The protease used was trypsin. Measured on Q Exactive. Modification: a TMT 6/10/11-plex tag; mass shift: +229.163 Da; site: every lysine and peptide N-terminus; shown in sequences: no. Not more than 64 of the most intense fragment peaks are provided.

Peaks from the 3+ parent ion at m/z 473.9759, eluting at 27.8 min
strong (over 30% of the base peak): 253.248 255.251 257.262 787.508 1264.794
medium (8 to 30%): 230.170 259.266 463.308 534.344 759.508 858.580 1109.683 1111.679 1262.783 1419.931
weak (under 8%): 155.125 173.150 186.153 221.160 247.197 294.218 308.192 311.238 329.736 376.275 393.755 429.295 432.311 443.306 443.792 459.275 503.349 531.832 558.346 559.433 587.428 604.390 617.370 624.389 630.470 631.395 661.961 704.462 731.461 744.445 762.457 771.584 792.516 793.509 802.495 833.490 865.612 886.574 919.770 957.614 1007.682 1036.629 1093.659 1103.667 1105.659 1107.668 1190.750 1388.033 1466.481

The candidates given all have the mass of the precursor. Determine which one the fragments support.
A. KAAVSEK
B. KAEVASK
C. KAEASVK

Option B. Series b and y, matched ions: 6 for A, 12 for B and 7 for C.

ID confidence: 99%
Peak annotations: 376.28 -> y1 +K | 463.31 -> y2 +S | 534.34 -> y3 +A | 762.46 -> y5 +EV | 833.49 -> y6 +A | 587.43 -> b1 +K | 294.22 -> b1²⁺ | 329.74 -> b2²⁺ +A | 787.51 -> b3 +E | 886.57 -> b4 +V | 443.79 -> b4²⁺ | 957.61 -> b5 +A | 744.45 -> y5-H2O | 559.43 -> a1 | 630.47 -> a2 | 759.51 -> a3 | 858.58 -> a4 | 230.17 -> cleaved tag